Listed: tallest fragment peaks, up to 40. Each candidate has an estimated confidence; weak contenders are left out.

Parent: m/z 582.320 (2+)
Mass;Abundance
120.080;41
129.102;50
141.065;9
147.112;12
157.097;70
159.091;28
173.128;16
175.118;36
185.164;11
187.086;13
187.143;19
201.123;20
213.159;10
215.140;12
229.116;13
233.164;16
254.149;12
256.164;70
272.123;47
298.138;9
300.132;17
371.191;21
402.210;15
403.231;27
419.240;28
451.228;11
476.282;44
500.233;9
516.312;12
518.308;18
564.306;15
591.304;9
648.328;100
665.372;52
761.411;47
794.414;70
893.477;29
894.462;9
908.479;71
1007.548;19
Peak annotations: 175.12 [y1], 476.28 [y4], 591.30 [y5], 648.33 [y6], 761.41 [y7], 908.48 [y8], 1007.55 [y9], 157.10 [b1], 256.16 [b2], 403.23 [b3], 516.31 [b4], 129.10 [a1], 173.13 [internal LS-CO], 187.14 [internal TL-CO], 201.12 [internal LS], 215.14 [internal TL], 120.08 [immonium F]
ID: (+43.01)-LVFIGDTLSR [almost certain, 99%]
Monoisotopic mass: 1162.6346 Da
From protein: Breast cancer anti-estrogen resistance protein 1 (BCAR1, P56945)
Taxon: Homo sapiens

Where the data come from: Sample species: Homo sapiens. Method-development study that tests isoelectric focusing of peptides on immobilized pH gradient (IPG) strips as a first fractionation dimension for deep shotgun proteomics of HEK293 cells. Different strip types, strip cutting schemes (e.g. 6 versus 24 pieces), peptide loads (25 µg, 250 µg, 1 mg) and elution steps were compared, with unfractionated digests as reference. Protein cleavage by trypsin. Frag. method: HCD.